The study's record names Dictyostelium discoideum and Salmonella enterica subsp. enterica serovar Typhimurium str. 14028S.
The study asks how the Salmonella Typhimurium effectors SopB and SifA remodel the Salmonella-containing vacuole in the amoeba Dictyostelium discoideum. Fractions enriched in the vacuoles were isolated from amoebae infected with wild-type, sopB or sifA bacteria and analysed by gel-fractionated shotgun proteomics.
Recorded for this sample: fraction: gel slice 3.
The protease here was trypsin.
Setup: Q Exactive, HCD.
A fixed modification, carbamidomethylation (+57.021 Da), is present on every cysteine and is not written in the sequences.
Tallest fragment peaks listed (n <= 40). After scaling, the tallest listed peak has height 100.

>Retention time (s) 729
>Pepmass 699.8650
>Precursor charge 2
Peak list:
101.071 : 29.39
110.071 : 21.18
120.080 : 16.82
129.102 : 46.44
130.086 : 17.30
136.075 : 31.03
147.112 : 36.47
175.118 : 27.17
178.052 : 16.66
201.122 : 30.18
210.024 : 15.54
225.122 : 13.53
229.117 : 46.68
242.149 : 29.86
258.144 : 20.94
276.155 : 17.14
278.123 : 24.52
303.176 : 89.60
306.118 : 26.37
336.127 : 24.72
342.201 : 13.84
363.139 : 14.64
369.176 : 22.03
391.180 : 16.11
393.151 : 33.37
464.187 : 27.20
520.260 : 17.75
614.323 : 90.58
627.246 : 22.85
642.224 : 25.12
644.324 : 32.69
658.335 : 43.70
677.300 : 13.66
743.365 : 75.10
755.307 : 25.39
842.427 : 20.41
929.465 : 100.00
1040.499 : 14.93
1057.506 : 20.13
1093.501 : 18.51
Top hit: IDIQSVEPVDQR
How sure: firm, 99%
Mods: none; Formula: C59H99N17O22; Monoisotopic mass: 1397.7151 Da; Share of listed intensity explained: 48%; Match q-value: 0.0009; From protein: Major vault protein alpha (mvpA, P34118); Species: Dictyostelium discoideum; Neutral mass: 1397.715 Da; Cleavage: one end was not made by the enzyme; Order taken from the database: I1-D2, P8-D10
Annotation:
* 101.07 = Q immonium
* 175.12 = y1+
* 201.12 = a2+
* 229.12 = b2+
* 242.15 = IQ internal
* 303.18 = y2+
* 342.20 = b3+
* 520.26 = y9-H2O++
* 614.32 = y5+
* 743.37 = y6+
* 842.43 = y7+
* 929.47 = y8+
* 1040.50 = y9-NH3+